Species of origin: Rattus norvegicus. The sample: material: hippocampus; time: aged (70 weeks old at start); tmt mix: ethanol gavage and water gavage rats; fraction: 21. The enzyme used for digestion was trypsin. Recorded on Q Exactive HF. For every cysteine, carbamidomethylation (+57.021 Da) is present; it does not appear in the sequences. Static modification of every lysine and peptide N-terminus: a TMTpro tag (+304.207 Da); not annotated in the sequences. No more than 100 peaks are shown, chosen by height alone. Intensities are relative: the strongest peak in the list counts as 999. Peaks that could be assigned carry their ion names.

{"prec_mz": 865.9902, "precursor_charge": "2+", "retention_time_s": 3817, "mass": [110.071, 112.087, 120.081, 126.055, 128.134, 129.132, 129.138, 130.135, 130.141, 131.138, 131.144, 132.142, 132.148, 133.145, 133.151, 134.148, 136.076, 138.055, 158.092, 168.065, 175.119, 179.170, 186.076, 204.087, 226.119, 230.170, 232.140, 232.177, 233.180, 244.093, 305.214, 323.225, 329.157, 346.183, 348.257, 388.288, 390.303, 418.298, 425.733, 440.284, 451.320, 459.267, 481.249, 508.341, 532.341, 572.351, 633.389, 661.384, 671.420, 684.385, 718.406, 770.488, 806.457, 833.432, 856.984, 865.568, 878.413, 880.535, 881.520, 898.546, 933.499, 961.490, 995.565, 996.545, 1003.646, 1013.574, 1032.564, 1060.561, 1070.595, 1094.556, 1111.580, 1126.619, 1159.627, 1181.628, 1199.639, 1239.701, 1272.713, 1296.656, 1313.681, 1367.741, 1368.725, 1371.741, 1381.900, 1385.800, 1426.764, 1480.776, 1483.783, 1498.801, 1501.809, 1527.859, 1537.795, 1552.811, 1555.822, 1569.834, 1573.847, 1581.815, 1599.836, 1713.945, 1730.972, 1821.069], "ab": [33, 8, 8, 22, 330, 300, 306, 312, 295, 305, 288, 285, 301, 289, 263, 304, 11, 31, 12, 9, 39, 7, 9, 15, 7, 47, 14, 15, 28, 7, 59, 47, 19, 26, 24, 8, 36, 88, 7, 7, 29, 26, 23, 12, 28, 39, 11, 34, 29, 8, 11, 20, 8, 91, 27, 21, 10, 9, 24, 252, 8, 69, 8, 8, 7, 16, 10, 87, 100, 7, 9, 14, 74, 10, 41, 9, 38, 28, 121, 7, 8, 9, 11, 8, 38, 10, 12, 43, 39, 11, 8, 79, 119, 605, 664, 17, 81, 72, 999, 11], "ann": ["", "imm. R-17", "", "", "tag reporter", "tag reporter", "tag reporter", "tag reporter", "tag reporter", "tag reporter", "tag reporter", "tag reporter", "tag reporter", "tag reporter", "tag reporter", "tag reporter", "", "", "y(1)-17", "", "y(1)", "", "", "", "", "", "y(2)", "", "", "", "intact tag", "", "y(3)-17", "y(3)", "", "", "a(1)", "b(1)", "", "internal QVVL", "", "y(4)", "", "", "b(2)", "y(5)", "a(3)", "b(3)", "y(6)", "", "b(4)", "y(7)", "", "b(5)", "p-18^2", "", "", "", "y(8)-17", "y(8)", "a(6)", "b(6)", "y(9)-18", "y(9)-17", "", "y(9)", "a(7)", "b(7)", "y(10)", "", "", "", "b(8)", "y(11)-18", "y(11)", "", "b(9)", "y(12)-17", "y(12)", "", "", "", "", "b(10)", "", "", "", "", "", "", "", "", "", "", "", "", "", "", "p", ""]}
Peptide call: LNEGDQVVLINGR (prob. 0.99)
Error: +0.6 ppm; Share of listed intensity explained: 72%; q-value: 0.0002; Species: Rattus norvegicus; Observed mass: 1729.966 Da; Order taken from the database: none